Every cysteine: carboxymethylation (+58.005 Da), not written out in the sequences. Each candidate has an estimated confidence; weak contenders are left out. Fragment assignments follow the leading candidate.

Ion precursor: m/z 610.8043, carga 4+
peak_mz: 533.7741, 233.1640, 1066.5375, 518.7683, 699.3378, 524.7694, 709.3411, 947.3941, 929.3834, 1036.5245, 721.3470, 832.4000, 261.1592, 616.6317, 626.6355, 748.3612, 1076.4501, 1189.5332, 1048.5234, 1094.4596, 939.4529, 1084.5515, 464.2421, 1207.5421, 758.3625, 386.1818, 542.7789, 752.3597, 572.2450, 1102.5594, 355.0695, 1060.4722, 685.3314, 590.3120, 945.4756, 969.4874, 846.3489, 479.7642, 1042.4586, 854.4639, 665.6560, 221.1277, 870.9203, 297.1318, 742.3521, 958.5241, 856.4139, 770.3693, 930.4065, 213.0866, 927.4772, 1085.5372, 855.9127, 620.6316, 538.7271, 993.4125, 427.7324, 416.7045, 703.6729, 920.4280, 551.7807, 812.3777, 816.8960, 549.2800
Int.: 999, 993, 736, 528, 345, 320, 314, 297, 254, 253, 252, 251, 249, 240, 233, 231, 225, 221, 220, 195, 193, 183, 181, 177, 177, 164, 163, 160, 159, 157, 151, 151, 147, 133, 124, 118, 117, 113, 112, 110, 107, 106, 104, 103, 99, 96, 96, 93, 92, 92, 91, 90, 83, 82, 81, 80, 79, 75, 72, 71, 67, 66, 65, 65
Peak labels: 233.1640 a2; 261.1592 b2; 386.1818 int TFH; 416.7045 b7++; 464.2421 b8-H2O++; 551.7807 y8-H2O++; 709.3411 b12++; 748.3612 y11++; 832.4000 b7; 927.4772 b8-H2O; 945.4756 b8; 1102.5594 y8-H2O; 1189.5332 b10-H2O; 1207.5421 b10
Candidate sequences:
1. LFTFHADICTLPDTEK[+162.0528]QIK [30%]
2. LFTFHADICTLPDTEKQIK[+162.0528] [10%]
The peaks do not settle the modification site.

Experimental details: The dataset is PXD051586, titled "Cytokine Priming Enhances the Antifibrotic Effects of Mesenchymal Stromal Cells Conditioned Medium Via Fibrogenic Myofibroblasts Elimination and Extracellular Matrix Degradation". The sample is from Homo sapiens. Experimental condition: strain: adipose-derived mesenchymal stromal cells; material: conditioned medium; treatment: none (resting); extract: proteins retained on 3 kDa filter. Enzyme used for proteolysis: trypsin. Run on Orbitrap Fusion.